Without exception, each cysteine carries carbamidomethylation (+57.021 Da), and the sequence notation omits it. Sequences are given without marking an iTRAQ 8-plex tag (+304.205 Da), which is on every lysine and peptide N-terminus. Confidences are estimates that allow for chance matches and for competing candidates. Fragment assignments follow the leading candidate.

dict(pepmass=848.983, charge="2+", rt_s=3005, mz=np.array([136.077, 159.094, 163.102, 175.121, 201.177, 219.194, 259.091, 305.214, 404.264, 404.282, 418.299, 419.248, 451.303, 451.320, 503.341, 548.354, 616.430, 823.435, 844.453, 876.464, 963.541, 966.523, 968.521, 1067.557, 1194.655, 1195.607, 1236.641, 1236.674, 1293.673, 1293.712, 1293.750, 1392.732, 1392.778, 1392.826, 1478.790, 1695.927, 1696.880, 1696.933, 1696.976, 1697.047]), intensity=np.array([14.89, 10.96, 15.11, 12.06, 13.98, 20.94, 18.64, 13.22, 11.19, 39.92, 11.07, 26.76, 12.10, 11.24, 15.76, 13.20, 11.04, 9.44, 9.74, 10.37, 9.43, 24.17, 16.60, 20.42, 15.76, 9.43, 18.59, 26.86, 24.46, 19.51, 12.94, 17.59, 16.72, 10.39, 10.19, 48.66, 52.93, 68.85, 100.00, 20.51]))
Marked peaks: 175.121 y1 +R; 419.248 y3 +IM; 966.523 y8; 1293.673 y11 +VLD; 404.282 b1 +V; 503.341 b2 +V; 616.430 b3 +L; 963.541 b6 +DMT; 305.214 tag ion
Rank 1: VVLDMTTLTIMR 99%
PTMs: only the fixed ones | Monoisotopic mass: 1695.9570 Da | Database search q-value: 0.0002 | Order not shown by the fragments: M5-T6, T7-T9, I10-M11

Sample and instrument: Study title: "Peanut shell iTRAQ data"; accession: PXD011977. The analysed material came from Arachis hypogaea. Recorded for this sample: run type: fraction series; material: shell; extract: high-pH reversed-phase peptide fraction; itraq channels: mixed treatment conditions. Protein digestion was performed with trypsin. The spectra were recorded on TripleTOF 5600.